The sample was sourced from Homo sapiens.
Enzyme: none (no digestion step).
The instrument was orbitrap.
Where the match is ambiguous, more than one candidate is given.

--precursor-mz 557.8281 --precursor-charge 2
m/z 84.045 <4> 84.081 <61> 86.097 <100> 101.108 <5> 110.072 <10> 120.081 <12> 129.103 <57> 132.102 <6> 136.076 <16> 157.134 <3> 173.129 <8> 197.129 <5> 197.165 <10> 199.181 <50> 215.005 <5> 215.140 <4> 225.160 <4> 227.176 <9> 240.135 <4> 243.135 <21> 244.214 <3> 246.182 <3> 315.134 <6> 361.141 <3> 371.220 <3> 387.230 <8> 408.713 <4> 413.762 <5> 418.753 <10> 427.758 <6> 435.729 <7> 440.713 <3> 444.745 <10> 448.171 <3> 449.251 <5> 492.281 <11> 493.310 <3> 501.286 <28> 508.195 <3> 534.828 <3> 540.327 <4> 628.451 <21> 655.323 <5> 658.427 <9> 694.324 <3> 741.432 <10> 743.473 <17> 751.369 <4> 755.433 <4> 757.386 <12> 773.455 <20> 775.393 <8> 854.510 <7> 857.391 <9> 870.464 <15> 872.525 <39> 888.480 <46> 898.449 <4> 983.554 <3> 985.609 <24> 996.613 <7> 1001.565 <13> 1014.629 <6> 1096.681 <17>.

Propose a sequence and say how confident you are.
* LLDDRKLEL, probability 0.99

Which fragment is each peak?
84.05 is imm E-H2O | 84.08 is imm K-NH3 | 86.10 is imm L/I | 101.11 is imm K | 132.10 is y1 | 199.18 is a2 | 227.18 is b2 | 243.14 is y2-H2O | 371.22 is b6++ | 387.23 is y6++ | 418.75 is b7-H2O++ | 427.76 is b7++ | 444.75 is y7++ | 492.28 is b8++ | 501.29 is y8++ | 658.43 is y5 | 741.43 is b6 | 773.46 is y6 | 854.51 is b7 | 870.46 is y7-H2O | 888.48 is y7 | 983.55 is b8 | 1001.57 is y8

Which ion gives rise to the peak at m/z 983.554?
At m/z 983.554 the ion is b8, which denotes the first 8 residues (LLDDRKLE), charge 1+.

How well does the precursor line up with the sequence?
The m/z should be 557.8270 in theory, so the error is +2.0 ppm.

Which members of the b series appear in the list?
b2, b6, b7 and b8.

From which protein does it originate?
FERM domain-containing protein 4A (FRMD4A, Q9P2Q2), residues 26 to 34.